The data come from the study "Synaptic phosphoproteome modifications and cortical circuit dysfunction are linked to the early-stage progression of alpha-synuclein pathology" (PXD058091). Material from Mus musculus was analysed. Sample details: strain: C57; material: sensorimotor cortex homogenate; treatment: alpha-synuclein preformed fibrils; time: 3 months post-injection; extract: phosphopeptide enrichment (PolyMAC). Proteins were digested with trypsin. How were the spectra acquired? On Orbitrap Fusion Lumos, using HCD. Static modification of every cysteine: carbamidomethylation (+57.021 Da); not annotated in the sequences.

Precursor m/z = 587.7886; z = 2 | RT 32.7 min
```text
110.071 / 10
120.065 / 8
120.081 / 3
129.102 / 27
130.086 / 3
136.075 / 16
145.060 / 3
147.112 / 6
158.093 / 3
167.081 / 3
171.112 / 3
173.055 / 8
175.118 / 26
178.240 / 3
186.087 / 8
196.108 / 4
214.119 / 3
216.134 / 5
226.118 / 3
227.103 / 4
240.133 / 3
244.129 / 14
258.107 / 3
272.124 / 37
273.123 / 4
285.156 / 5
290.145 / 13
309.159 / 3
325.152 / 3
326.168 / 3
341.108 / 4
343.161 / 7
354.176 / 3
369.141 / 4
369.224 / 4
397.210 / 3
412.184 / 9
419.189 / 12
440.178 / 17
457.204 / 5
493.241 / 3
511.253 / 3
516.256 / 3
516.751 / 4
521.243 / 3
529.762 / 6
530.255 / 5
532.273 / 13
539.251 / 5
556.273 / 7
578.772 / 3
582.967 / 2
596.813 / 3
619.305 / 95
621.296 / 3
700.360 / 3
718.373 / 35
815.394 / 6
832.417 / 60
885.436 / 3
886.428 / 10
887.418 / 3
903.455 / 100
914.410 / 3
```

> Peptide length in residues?
11 residues long.

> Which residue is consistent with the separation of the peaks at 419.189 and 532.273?
Taking the difference yields 113.084, in agreement with leucine or isoleucine (L/I), residue mass 113.084.

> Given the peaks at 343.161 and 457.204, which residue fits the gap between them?
The distance between the peaks is 114.043, which fits the residue mass of asparagine (N), 114.043.

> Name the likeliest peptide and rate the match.
  DGVANVSIEDR (prob. 99%)

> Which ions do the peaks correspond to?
{"145.06": "a2+", "158.09": "y1-NH3+", "171.11": "VA internal", "173.06": "b2+", "175.12": "y1+", "186.09": "AN internal", "214.12": "NV internal", "244.13": "a3+", "272.12": "b3+", "273.12": "y2-NH3+", "285.16": "VAN internal", "290.15": "y2+", "325.15": "b4-H2O+", "343.16": "b4+", "419.19": "y3+", "440.18": "b5-NH3+", "457.20": "b5+", "532.27": "y4+", "539.25": "b6-NH3+", "556.27": "b6+", "619.31": "y5+", "700.36": "y6-H2O+", "718.37": "y6+", "815.39": "y7-NH3+", "832.42": "y7+", "885.44": "b9+", "886.43": "y8-NH3+", "903.46": "y8+"}

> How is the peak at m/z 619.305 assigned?
The peak at m/z 619.305 is y5+: the last 5 residues (SIEDR), charge 1+.

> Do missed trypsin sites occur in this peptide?
No.